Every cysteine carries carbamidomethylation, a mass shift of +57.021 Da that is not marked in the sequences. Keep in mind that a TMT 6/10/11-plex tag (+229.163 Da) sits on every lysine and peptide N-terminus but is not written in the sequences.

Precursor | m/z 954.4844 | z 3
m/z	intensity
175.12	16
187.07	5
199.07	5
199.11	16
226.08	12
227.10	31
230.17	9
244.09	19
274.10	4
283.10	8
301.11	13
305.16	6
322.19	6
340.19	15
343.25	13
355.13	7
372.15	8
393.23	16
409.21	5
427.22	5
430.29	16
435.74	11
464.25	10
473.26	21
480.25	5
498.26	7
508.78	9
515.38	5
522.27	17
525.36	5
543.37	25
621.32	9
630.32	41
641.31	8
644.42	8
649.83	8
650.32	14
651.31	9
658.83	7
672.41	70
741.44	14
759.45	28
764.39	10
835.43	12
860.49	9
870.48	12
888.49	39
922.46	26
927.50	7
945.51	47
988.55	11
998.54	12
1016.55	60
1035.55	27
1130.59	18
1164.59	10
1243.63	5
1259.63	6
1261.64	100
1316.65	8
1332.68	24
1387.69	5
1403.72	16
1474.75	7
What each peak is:
y1 +R	175.12
y2 +F	322.19
y3 +A	393.23
y4 +E	522.27
y5 +E	651.31
y6 +L	764.39
y7 +A	835.43
y8 +S	922.46
y9 +L	1035.55
y10 +E	1164.59
y11 +P	1261.64
y12 +A	1332.68
y13 +A	1403.72
y14 +A	1474.75
b1 +L	343.25
b2 +S	430.29
b3 +L	543.37
b4 +E	672.41
b5 +S	759.45
b6 +E	888.49
b7 +G	945.51
b8 +A	1016.55
b9 +N	1130.59
b10 +E	1259.63
b11 +G	1316.65
b12 +A	1387.69
y2-NH3	305.16
y11-H2O	1243.63
b3-H2O	525.36
b5-H2O	741.44
b6-H2O	870.48
b7-H2O	927.50
b8-H2O	998.54
a3	515.38
a4	644.42
a6	860.49
a8	988.55
int. EG	187.07
int. PE-CO	199.11
int. NE-H2O	226.08
int. PE	227.10
int. NE	244.09
int. SEG	274.10
int. NEG-H2O	283.10
int. NEG	301.11
int. PEL	340.19
int. EGAN	372.15
int. PELS	427.22
int. PELSA	498.26
intact tag	230.17
Best match: LSLESEGANEGAAAAPELSALEEAFR, probability 0.99
Modifications: only the fixed ones
Precursor mass error: +0.7 ppm
Backbone bonds with an ion: 25 of 25
Organism: Rattus norvegicus
Neutral mass: 2860.431 Da

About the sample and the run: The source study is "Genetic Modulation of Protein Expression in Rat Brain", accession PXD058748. Organism(s): Rattus norvegicus. Sample details: material: whole brain. The peptides result from digestion with trypsin. Spectra from Orbitrap Fusion, fragmentation method HCD.